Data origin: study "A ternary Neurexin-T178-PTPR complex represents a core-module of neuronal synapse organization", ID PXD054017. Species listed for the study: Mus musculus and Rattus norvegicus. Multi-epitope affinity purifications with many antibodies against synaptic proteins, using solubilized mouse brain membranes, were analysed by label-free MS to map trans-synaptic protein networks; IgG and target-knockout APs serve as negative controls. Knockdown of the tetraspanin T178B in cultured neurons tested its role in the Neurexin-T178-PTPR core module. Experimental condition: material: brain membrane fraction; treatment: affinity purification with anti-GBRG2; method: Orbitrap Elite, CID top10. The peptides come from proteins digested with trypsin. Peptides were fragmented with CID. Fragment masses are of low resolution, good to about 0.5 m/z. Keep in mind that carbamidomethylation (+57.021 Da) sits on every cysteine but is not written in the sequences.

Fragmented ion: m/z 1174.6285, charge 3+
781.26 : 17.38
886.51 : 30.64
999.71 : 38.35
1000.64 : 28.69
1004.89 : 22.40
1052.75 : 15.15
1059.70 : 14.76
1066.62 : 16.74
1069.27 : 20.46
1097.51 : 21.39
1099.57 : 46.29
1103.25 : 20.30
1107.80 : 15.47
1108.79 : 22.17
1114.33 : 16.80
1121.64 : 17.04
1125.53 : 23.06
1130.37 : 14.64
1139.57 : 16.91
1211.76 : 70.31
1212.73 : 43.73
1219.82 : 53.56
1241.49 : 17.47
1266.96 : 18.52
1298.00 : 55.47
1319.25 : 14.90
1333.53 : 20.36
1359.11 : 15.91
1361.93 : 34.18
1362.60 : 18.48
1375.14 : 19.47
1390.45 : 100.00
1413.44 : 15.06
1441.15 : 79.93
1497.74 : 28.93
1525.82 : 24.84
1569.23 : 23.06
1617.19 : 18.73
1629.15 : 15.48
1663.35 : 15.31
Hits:
#1 AAQGGSGLTGGAGVMGIQ(deam)RPGLLFLPDLPSSPFVPR [75%]
#2 another sequence or form [25%]
Explained peaks:
y8 886.51
y9 999.71
y9 M+1 1000.64
y18++ 1004.89
b14-H2O 1066.62
y19++ 1069.27
b24++ 1099.57
y20++ 1125.53
y11 1211.76
y11 M+1 1212.73
y22++ 1219.82
y24++ 1298.00
y25++ 1333.53
y26++ 1361.93
y27++ 1390.45
y28++ 1441.15
y29++ or b18-NH3 1497.74
y30++ 1525.82